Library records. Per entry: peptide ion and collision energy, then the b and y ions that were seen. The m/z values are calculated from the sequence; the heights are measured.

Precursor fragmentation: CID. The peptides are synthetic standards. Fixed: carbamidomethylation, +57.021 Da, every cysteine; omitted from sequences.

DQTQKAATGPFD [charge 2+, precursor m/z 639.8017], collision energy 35
244.093 -> 22 [b2]
281.113 -> 4 [y2]
336.669 -> 1 [b6++]
345.140 -> 7 [b3]
372.188 -> 4 [b7++]
378.166 -> 28 [y3]
403.706 -> 2 [y8++]
422.712 -> 3 [b8++]
435.187 -> 74 [y4]
451.222 -> 3 [b9++]
467.735 -> 3 [y9++]
473.199 -> 20 [b4]
499.749 -> 7 [b10++]
518.259 -> 20 [y10++]
536.235 -> 81 [y5]
573.283 -> 100 [b11++]
582.288 -> 9 [y11++]
601.294 -> 25 [b5]
607.272 -> 75 [y6]
672.331 -> 21 [b6]
678.309 -> 29 [y7]
743.368 -> 77 [b7]
806.404 -> 39 [y8]
844.416 -> 84 [b8]
901.437 -> 31 [b9]
934.463 -> 25 [y9]
1035.510 -> 58 [y10]

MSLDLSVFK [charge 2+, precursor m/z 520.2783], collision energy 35
219.080 -> 31 [b2]
294.181 -> 10 [y2]
332.164 -> 6 [b3]
393.250 -> 6 [y3]
411.242 -> 9 [y7++]
447.191 -> 17 [b4]
454.758 -> 2 [y8++]
480.282 -> 24 [y4]
560.275 -> 7 [b5]
593.366 -> 22 [y5]
647.307 -> 2 [b6]
708.393 -> 51 [y6]
746.375 -> 2 [b7]
821.477 -> 100 [y7]
893.444 -> 2 [b8]
908.509 -> 73 [y8]

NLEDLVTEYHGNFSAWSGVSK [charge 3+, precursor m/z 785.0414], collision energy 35
228.134 -> 2 [b2]
357.177 -> 2 [b3]
472.204 -> 2 [b4]
585.288 -> 4 [b5]
638.807 -> 5 [y12++]
663.346 -> 3 [y6]
684.356 -> 5 [b6]
720.339 -> 9 [y13++]
734.383 -> 2 [y7]
766.854 -> 6 [b13++]
821.415 -> 3 [y8]
835.384 -> 34 [y15++]
884.918 -> 26 [y16++]
914.447 -> 1 [b8]
941.460 -> 10 [y17++]
968.484 -> 2 [y9]
998.974 -> 35 [y18++]
1063.495 -> 100 [y19++]
1139.548 -> 1 [y11]

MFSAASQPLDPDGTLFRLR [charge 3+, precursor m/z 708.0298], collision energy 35
279.116 -> 8 [b2]
366.148 -> 4 [b3]
431.767 -> 8 [y7++]
437.185 -> 2 [b4]
508.222 -> 5 [b5]
537.806 -> 20 [y9++]
591.373 -> 2 [y4]
595.254 -> 5 [b6]
651.862 -> 2 [y11++]
700.388 -> 71 [y12++]
723.313 -> 6 [b7]
764.418 -> 14 [y13++]
807.934 -> 64 [y14++]
843.452 -> 37 [y15++]
862.526 -> 3 [y7]
878.971 -> 20 [y16++]
917.943 -> 2 [b17++]
922.487 -> 100 [y17++]
996.021 -> 14 [y18++]
1048.477 -> 2 [b10]
1074.605 -> 3 [y9]